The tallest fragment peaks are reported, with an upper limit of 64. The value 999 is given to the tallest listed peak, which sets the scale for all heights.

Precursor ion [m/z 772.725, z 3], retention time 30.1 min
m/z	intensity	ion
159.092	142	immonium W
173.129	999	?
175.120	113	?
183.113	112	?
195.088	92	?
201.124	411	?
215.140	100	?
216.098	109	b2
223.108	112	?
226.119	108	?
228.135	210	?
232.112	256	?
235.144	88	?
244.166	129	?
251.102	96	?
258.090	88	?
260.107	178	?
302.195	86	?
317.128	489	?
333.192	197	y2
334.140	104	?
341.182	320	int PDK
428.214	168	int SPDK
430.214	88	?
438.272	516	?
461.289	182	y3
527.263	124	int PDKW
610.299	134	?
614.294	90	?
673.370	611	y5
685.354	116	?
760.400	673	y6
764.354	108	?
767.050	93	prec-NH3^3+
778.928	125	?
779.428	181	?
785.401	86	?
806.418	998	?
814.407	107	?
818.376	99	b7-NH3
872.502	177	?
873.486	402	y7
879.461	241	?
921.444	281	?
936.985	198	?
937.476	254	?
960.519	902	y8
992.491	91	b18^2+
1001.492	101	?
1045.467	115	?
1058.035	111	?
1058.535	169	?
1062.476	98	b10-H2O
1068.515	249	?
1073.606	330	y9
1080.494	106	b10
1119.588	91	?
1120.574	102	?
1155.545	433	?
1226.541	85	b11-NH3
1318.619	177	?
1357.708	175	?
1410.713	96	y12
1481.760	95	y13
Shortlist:
* QSNN[+0.9840]KYVASSYLSLSPDKWK (weak, 50%)
* QSN[+0.9840]NKYVASSYLSLSPDKWK (weak, 40%)
The doubt is over which residue is modified.

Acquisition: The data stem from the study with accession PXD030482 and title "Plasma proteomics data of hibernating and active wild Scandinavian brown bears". The specimen is from Ursus arctos arctos. Plasma proteomics of wild subadult Scandinavian brown bears sampled during hibernation (winter) and in the active state (summer). Paired winter and summer samples from the same bears allow identification of proteins linked to hibernation physiology. Enzyme used for proteolysis: trypsin. Instrument = Q Exactive HF; fragmentation = HCD.